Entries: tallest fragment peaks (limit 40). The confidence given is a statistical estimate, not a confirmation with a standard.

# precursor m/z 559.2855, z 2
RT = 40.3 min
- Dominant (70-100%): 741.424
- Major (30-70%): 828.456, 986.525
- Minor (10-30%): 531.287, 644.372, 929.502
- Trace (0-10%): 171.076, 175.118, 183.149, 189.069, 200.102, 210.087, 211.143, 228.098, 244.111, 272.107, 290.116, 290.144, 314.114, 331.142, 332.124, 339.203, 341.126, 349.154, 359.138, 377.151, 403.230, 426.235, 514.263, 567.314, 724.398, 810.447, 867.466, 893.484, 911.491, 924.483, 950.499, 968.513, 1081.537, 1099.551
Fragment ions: {"175.118": "y1", "183.149": "internal-PL-CO", "189.069": "b2", "211.143": "internal-PL", "272.107": "b3-H2O", "290.116": "b3", "290.144": "y2", "339.203": "internal-PLQ", "349.154": "a4", "359.138": "b4-H2O", "377.151": "b4", "403.230": "y3", "426.235": "internal-SPLQ", "514.263": "y4-NH3", "531.287": "y4", "567.314": "internal-PLQID", "644.372": "y5", "724.398": "y6-NH3", "741.424": "y6", "810.447": "y7-H2O", "828.456": "y7", "911.491": "y8-H2O", "929.502": "y8", "968.513": "y9-H2O", "986.525": "y9"}
Match: MGTSPLQIDR (confidence 0.99)
Protein: Carbamoyl-phosphate synthase [ammonia], mitochondrial (Cps1, P07756)
Residues: 1076-1085

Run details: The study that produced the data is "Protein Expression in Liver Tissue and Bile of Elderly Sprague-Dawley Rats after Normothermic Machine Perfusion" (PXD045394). The biological source of the sample is Rattus norvegicus. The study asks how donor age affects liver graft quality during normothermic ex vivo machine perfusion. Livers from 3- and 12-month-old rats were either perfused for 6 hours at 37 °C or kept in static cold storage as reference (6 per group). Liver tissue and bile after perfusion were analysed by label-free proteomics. Liver tissue homogenized and lyophilized; bile after 6 h perfusion; FASP digestion and desalting; nanoHPLC (UltiMate 3000) coupled to ESI-QTOF Impact II; ProteinScape label-free quantification, emPAI for bile. The sample: strain: Sprague-Dawley; material: liver tissue. The protease used was trypsin. The measurements were made on impact II.